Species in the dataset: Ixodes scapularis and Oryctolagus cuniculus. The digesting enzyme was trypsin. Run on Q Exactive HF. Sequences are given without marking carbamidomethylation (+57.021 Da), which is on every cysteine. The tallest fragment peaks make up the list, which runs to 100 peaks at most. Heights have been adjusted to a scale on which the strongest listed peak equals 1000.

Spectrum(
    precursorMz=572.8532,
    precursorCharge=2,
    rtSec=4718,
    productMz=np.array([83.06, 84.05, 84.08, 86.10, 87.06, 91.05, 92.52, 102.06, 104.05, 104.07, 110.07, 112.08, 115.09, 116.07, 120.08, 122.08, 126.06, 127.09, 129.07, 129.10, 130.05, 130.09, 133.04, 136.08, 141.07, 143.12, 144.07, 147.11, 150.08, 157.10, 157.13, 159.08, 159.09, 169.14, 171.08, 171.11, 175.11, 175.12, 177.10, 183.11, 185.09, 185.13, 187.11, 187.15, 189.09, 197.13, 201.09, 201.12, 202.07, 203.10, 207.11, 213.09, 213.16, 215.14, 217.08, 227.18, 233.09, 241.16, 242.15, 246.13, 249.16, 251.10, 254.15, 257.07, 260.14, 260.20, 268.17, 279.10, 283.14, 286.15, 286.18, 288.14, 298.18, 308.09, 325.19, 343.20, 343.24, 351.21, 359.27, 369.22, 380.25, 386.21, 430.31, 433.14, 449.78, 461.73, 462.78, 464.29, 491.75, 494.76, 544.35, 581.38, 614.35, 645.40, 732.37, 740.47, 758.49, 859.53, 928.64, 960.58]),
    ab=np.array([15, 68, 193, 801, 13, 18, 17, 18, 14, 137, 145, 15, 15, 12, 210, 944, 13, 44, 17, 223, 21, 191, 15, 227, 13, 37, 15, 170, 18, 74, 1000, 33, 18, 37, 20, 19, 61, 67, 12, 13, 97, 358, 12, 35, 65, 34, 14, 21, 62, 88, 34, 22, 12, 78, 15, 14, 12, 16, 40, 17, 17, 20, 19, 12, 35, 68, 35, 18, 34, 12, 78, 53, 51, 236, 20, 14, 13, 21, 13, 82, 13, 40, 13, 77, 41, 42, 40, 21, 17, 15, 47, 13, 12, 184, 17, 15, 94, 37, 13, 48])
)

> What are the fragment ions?
147.11 y1
260.20 y2
359.27 y3
430.31 y4
544.35 y5
645.40 y6
758.49 y7
859.53 y8
960.58 y9
185.13 b2
286.18 b3
129.10 y1-H2O
130.09 y1-NH3
740.47 y7-H2O
268.17 b3-H2O
369.22 b4-H2O
157.13 a2
143.12 internal-AV-CO
171.11 internal-AV
175.11 internal-TT-CO
185.09 internal-TT-H2O
187.15 internal-IT-CO
197.13 internal-IT-H2O
203.10 internal-TT
213.16 internal-VI
215.14 internal-IT
386.21 internal-TNAV
84.08 immonium K-NH3
86.10 immonium L/I
87.06 immonium N

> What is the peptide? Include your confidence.
- AITTLTNAVIK	near certain, 99%

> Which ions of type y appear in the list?
y1, y2, y3, y4, y5, y6, y7, y8 and y9.